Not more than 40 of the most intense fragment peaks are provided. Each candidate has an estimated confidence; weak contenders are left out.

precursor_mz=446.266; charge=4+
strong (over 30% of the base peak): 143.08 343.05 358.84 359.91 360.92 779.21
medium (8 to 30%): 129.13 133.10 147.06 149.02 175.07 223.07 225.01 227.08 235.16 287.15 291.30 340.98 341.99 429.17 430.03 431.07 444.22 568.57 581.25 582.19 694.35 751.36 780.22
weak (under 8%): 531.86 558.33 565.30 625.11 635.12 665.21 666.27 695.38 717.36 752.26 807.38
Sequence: GIEPHLVGATILHAVVR, highly likely
PTMs: none; Chemical formula: C81H136N24O21; Cleavages seen: 7 of 16; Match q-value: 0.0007; Order not shown by the fragments: G1-H5, V7-T10, A14-V16
Explained peaks: 143.08 a2, 175.07 y1, 291.30 y5^2, 444.22 y4, 568.57 y11^2, 581.25 y5, 582.19 y5 isotope, 625.11 y12^2, 694.35 y6, 695.38 y6 isotope, 807.38 y7

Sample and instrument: Cleavage enzyme: trypsin. The mass spectrometer used was Orbitrap Fusion, with HCD as the fragmentation method. MS2 resolution: low (0.5 m/z tolerance).